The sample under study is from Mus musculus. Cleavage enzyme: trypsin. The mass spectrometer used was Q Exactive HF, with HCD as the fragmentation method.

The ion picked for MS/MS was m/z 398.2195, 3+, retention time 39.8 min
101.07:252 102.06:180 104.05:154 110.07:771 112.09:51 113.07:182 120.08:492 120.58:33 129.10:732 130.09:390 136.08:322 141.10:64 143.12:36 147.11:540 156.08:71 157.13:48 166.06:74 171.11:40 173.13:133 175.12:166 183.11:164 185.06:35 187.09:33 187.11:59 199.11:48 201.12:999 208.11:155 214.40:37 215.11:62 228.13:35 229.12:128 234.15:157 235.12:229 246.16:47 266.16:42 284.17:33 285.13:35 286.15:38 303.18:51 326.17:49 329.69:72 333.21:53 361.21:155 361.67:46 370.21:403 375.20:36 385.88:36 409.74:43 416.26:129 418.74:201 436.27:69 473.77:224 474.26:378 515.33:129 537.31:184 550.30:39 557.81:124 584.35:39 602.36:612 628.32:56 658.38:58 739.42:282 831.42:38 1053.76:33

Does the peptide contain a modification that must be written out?
No, none to report.

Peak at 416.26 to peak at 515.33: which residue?
The spacing of 99.07 matches valine (V), whose residue mass is 99.07.

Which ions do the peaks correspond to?
175.12 is y1, 303.18 is y2, 416.26 is y3, 515.33 is y4, 602.36 is y5, 739.42 is y6, 370.21 is y6^2+, 418.74 is y7^2+, 229.12 is b2, 361.21 is y6-H2O^2+, 409.74 is y7-H2O^2+, 473.77 is y8-H2O^2+, 474.26 is y8-NH3^2+, 201.12 is a2, 187.11 is internal SV, 235.12 is internal PH, 101.07 is Q immonium, 110.07 is H immonium, 112.09 is R-NH3 immonium

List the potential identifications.
DLQPHSVIQR (very strong)

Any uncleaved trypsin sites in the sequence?
Count: 0.